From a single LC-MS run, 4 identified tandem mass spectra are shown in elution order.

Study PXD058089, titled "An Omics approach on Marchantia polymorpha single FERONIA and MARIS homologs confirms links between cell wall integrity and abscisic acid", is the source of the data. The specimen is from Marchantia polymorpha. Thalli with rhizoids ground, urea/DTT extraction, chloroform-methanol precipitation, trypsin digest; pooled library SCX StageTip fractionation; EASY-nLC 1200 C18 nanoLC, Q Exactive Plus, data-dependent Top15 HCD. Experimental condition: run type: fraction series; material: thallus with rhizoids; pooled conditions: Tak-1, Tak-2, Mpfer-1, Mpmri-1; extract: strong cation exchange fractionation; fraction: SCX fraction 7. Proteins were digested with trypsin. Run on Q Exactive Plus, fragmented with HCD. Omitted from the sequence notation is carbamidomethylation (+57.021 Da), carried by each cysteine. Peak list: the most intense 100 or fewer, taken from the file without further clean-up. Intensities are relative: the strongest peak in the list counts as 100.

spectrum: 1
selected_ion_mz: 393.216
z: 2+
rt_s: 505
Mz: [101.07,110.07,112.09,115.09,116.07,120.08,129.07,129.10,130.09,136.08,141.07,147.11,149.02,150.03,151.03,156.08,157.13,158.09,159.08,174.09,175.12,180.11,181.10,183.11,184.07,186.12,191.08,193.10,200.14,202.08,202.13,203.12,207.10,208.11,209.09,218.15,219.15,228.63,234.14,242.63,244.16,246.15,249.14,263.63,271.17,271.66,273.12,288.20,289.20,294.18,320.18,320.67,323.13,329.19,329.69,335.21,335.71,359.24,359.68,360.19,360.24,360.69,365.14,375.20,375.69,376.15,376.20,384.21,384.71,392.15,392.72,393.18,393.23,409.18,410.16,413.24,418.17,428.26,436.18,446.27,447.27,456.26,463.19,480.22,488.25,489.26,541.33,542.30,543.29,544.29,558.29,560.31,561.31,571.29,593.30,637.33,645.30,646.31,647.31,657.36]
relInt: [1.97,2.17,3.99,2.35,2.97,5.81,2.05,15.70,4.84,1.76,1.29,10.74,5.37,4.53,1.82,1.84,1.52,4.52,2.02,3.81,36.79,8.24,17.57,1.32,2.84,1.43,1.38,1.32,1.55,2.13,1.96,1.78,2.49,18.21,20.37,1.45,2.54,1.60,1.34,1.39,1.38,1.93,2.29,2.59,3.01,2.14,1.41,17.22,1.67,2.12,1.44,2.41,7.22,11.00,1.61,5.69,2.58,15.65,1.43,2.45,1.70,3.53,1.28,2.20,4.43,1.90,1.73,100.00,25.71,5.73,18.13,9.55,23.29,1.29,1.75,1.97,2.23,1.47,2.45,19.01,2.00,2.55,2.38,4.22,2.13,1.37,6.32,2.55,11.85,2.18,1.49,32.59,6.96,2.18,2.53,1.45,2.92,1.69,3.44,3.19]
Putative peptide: QPNSAIR
Match confidence: 0.99
Matched intensity: 59%
Bond coverage: 6 of 6
Protein match: 40S ribosomal protein S23 (AXG93_1193s1070, A0A176WKW9)
Peak annotations:
- y1+, 175.12
- y2+, 288.20
- y3+, 359.24
- y4+, 446.27
- y5+, 560.31
- y6+, 657.36
- y1-NH3+, 158.09
- y2-NH3+, 271.17
- y4-H2O+, 428.26
- y5-H2O+, 542.30
- y5-NH3+, 543.29
- y5-H2O++, 271.66
- y6-H2O++, 320.18
- y6-NH3++, 320.67
- b2-H2O+, 208.11
- b2-NH3+, 209.09
- b3-NH3+, 323.13
- b4-H2O+, 409.18
- b4-NH3+, 410.16
- b5-H2O+, 480.22
- b6-H2O+, 593.30
- a1+, 101.07
- precursor-H2O++, 384.21
- int SA-H2O, 141.07
- int SA, 159.08
- int NS-CO, 174.09
- int NS-H2O, 184.07
- int NS, 202.08
- int NSA, 273.12
- imm(R-NH3), 112.09
- y2+ M+1, 289.20
- y3+ M+1, 360.24
- precursor-H2O++ M+1, 384.71
- y4+ M+1, 447.27
- y5-NH3+ M+1, 544.29
- y5+ M+1, 561.31

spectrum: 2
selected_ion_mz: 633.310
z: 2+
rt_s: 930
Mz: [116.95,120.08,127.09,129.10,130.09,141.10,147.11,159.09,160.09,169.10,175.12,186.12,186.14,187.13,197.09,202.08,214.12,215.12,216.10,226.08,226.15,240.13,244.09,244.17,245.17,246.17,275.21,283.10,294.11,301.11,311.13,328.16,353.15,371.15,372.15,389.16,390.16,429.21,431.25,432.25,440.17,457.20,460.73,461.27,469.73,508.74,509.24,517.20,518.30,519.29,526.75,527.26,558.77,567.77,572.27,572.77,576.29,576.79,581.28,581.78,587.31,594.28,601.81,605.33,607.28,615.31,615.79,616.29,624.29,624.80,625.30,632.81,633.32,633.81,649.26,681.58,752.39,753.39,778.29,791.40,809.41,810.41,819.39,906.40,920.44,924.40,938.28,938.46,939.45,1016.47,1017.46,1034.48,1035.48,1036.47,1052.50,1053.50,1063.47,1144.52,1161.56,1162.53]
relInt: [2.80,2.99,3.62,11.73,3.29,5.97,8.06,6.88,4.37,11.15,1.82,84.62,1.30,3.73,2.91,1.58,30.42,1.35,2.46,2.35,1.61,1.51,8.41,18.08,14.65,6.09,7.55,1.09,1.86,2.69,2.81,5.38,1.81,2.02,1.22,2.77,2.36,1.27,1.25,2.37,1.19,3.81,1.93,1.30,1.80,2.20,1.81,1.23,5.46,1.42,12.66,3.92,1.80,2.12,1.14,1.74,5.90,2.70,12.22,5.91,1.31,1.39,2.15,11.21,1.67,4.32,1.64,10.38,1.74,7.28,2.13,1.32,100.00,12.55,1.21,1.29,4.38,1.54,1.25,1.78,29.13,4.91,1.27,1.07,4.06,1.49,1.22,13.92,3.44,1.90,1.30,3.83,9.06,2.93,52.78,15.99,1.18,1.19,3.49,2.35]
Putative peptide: NVNEGFSGGEKK
Match confidence: 0.99
Matched intensity: 58%
Bond coverage: 10 of 11
Protein match: ABC transporter domain-containing protein (AXG93_638s1440, A0A176W6Z8)
Peak annotations:
- y1+, 147.11
- y2+, 275.21
- y4+, 461.27
- y5+, 518.30
- y6+, 605.33
- y7+, 752.39
- y8+, 809.41
- y9+, 938.46
- y9++, 469.73
- y10+, 1052.50
- y10++, 526.75
- y11++, 576.29
- b2+, 214.12
- b3+, 328.16
- b4+, 457.20
- y1-H2O+, 129.10
- y1-NH3+, 130.09
- y6-H2O+, 587.31
- y8-H2O+, 791.40
- y9-H2O+, 920.44
- y9-H2O++, 460.73
- y10-H2O+, 1034.48
- y10-NH3+, 1035.48
- y11-NH3++, 567.77
- b2-NH3+, 197.09
- b3-NH3+, 311.13
- b4-NH3+, 440.17
- a2+, 186.12
- a4+, 429.21
- precursor-NH3++, 624.80
- int SGG, 202.08
- int NE-CO, 216.10
- int NE-H2O, 226.08
- int NE, 244.09
- int NEG-H2O, 283.10
- int NEG, 301.11
- imm(F), 120.08
- a2+ M+1, 187.13
- b2+ M+1, 215.12
- y10++ M+1, 527.26
- y11++ M+1, 576.79
- precursor-NH3++ M+1, 625.30
- y7+ M+1, 753.39
- y8+ M+1, 810.41
- y10+ M+1, 1053.50

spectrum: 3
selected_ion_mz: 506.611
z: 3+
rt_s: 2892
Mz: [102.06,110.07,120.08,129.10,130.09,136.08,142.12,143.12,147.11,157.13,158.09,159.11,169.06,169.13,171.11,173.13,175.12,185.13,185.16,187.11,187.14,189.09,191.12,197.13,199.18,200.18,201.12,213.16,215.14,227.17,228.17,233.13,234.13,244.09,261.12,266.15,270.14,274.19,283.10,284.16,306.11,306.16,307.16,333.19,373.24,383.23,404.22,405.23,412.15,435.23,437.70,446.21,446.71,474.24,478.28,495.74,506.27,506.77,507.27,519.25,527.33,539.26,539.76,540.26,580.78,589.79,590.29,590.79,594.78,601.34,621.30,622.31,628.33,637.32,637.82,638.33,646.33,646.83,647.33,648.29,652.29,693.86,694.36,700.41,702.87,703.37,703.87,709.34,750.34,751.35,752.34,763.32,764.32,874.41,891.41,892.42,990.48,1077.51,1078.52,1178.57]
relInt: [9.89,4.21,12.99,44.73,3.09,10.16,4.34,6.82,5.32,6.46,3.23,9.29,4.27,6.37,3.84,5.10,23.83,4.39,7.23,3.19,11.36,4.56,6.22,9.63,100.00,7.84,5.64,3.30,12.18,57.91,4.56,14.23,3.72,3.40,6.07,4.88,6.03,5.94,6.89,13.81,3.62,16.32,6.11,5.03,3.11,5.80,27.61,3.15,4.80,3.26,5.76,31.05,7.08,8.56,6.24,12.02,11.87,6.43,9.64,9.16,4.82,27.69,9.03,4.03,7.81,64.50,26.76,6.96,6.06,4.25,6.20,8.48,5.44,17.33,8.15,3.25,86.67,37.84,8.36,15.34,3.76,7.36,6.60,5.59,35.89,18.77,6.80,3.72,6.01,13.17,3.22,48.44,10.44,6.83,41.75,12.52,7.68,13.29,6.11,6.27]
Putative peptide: ILLTSVKDEDAASR
Match confidence: 0.99
Matched intensity: 70%
Bond coverage: 12 of 13
Protein match: Uncharacterized protein (AXG93_1865s1270, A0A176WGR3)
Peak annotations:
- y1+, 175.12
- y3+, 333.19
- y4+, 404.22
- y5+, 519.25
- y6+, 648.29
- y7+, 763.32
- y8+, 891.41
- y8++, 446.21
- y9+, 990.48
- y9++, 495.74
- y10+, 1077.51
- y10++, 539.26
- y11+, 1178.57
- y11++, 589.79
- y12++, 646.33
- y13++, 702.87
- b2+, 227.17
- y1-NH3+, 158.09
- y11-H2O++, 580.78
- y12-H2O++, 637.32
- y13-H2O++, 693.86
- a2+, 199.18
- int SV-CO, 159.11
- int SV, 187.11
- int LT-CO, 187.14
- int TS, 189.09
- int LT-H2O, 197.13
- int LT, 215.14
- imm(E), 102.06
- a2+ M+1, 200.18
- y4+ M+1, 405.23
- y8++ M+1, 446.71
- y10++ M+1, 539.76
- y10++ M+2, 540.26
- y11++ M+1, 590.29
- y11++ M+2, 590.79
- y12-H2O++ M+1, 637.82
- y12++ M+1, 646.83
- y12++ M+2, 647.33
- y13-H2O++ M+1, 694.36
- y13++ M+1, 703.37
- y13++ M+2, 703.87
- y7+ M+1, 764.32
- y8+ M+1, 892.42
- y10+ M+1, 1078.52

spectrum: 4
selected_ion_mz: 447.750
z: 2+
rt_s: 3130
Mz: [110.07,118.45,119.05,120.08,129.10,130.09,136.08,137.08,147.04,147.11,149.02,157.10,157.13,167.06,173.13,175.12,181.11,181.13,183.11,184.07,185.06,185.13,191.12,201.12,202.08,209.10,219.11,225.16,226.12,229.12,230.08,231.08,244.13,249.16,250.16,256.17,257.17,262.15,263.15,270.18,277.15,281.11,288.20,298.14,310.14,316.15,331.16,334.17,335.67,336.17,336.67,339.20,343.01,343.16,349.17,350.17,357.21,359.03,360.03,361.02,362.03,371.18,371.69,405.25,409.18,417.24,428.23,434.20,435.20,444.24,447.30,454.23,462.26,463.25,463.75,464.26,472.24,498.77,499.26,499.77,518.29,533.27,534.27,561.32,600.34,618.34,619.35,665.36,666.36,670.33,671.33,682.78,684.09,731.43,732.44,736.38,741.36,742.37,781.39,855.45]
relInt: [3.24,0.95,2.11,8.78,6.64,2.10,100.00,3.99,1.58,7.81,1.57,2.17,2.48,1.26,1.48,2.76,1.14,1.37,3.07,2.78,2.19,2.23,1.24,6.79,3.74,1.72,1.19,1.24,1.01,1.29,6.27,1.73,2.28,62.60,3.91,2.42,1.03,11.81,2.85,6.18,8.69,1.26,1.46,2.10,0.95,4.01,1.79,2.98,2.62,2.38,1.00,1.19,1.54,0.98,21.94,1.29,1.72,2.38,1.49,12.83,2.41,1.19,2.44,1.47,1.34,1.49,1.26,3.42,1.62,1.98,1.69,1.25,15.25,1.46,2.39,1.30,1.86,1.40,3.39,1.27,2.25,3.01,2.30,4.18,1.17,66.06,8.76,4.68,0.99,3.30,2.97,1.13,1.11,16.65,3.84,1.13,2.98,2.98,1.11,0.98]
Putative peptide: YLGVLSDK
Match confidence: 0.99
Matched intensity: 69%
Bond coverage: 6 of 7
Peak annotations:
- y1+, 147.11
- y3+, 349.17
- y4+, 462.26
- y5+, 561.32
- y6+, 618.34
- y7+, 731.43
- b2+, 277.15
- b3+, 334.17
- y1-H2O+, 129.10
- y1-NH3+, 130.09
- y2-H2O+, 244.13
- y3-H2O+, 331.16
- y4-H2O+, 444.24
- y6-H2O+, 600.34
- y7-H2O++, 357.21
- a2+, 249.16
- int GV, 157.10
- int LS-CO, 173.13
- int LS-H2O, 183.11
- int LS, 201.12
- int LGV, 270.18
- int LSD-H2O, 298.14
- int LSD, 316.15
- imm(Y), 136.08
- imm(Y) M+1, 137.08
- a2+ M+1, 250.16
- y3+ M+1, 350.17
- y6+ M+1, 619.35
- y7+ M+1, 732.44
Likely also present: NDIAAIAHVGDSR [z=3] - y1+ 175.12, b2+ 230.08, y2+ 262.15, b3+ 343.16, y4+ 434.20, y5+ 533.27, y6+ 670.33, y7+ 741.36